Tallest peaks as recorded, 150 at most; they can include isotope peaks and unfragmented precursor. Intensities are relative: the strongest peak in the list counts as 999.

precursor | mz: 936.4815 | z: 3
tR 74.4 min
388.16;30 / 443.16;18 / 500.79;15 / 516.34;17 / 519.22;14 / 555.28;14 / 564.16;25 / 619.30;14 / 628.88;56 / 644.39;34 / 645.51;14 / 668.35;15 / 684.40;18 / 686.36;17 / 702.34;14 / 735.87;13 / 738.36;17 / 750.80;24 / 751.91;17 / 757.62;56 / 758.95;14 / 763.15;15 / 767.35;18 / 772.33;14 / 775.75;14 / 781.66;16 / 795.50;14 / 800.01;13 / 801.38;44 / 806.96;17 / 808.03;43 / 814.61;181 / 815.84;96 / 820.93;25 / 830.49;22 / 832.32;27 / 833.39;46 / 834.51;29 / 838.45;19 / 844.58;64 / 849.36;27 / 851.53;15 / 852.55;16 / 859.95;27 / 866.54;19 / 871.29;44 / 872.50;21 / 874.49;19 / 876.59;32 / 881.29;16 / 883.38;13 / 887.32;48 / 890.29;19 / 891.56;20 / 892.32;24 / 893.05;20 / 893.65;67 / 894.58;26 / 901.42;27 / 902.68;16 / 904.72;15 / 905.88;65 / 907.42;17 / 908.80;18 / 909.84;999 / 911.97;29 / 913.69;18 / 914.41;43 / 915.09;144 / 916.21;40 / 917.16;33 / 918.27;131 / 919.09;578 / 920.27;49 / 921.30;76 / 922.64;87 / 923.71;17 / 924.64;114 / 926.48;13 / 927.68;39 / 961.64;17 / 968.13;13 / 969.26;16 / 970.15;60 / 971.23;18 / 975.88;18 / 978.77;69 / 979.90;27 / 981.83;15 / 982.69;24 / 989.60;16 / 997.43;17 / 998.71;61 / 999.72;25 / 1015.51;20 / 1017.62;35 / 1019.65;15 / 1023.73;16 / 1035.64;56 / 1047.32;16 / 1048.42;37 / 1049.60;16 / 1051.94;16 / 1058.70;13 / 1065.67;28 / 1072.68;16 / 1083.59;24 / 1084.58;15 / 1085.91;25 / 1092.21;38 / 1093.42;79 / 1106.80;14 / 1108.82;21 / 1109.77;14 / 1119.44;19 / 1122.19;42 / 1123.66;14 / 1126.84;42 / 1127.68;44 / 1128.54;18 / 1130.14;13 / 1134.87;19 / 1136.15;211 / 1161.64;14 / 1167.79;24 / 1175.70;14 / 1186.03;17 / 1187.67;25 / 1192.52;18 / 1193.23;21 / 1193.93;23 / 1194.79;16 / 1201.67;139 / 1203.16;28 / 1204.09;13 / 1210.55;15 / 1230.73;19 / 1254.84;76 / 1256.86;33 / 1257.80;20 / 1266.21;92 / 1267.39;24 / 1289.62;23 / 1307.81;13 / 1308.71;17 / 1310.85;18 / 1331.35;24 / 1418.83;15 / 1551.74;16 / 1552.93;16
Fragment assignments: 644.39 y5, 645.51 y5+i, 757.62 y6, 814.61 y7, 833.39 b7-18, 834.51 b7-18+i, 909.84 y8-18, 915.09 y16^2, 927.68 y8, 998.71 y9, 999.72 y9+i, 1035.64 y18^2, 1136.15 y20^2, 1201.67 y21^2, 1203.16 b21^2, 1256.86 y11, 1257.80 y11+i, 1266.21 y22^2
Sequence: EFEMSNLQSKIEDEQ[Deamidated]AIGIQLQKK
How sure: probable
Alternatives: none in contention
Modified residues: deamidation on Q15; Elemental formula: C121H199N31O43S; Precursor mass error: +6.0 ppm; Intensity explained: 35%; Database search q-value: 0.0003; Protein match: Myosin-2 (Myh2, G3UW82); Position in protein: 1091-1114; Observed mass: 2806.423 Da

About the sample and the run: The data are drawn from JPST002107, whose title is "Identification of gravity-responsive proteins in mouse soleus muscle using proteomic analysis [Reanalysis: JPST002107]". Sample: Mus musculus. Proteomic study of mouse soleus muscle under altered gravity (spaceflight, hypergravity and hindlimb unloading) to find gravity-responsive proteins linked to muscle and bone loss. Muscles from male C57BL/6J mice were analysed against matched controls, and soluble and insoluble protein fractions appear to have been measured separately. Digestion was done with trypsin. Which instrument and fragmentation? LTQ Orbitrap Elite and CID. Fragment masses are of low resolution, good to about 0.5 m/z.